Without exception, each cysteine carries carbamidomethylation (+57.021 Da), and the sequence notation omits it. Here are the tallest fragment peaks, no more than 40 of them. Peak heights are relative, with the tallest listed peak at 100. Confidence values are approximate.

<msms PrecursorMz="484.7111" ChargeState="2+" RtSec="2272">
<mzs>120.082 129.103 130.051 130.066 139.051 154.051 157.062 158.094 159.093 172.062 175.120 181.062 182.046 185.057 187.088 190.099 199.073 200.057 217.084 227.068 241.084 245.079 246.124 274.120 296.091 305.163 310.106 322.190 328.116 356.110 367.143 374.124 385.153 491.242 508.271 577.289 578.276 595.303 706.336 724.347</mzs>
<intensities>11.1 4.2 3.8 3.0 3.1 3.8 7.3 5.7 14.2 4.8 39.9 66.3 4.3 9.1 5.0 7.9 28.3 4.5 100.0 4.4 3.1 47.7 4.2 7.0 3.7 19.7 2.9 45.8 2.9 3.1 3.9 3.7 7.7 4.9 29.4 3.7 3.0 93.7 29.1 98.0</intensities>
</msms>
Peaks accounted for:
m/z 175.120: y1
m/z 322.190: y2
m/z 508.271: y3
m/z 595.303: y4
m/z 724.347: y5
m/z 245.079: b2
m/z 374.124: b3
m/z 158.094: y1-NH3
m/z 305.163: y2-NH3
m/z 491.242: y3-NH3
m/z 577.289: y4-H2O
m/z 578.276: y4-NH3
m/z 706.336: y5-H2O
m/z 227.068: b2-H2O
m/z 356.110: b3-H2O
m/z 217.084: a2
m/z 246.124: internal SW-CO
m/z 274.120: internal SW
m/z 120.082: immonium F
m/z 159.093: immonium W
Proposed peptide: DEQ[Deamidated]SWFR - 99%
Mods: deamidation on Q3
Molecular formula: C43H57N11O15
Theoretical neutral mass: 967.4036 Da
Explained intensity: 76%
Measured neutral mass: 967.408 Da
Order taken from the database: D1-E2

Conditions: Sample origin: Homo sapiens. The peptides come from proteins digested with trypsin. Tandem mass spectra were obtained by HCD.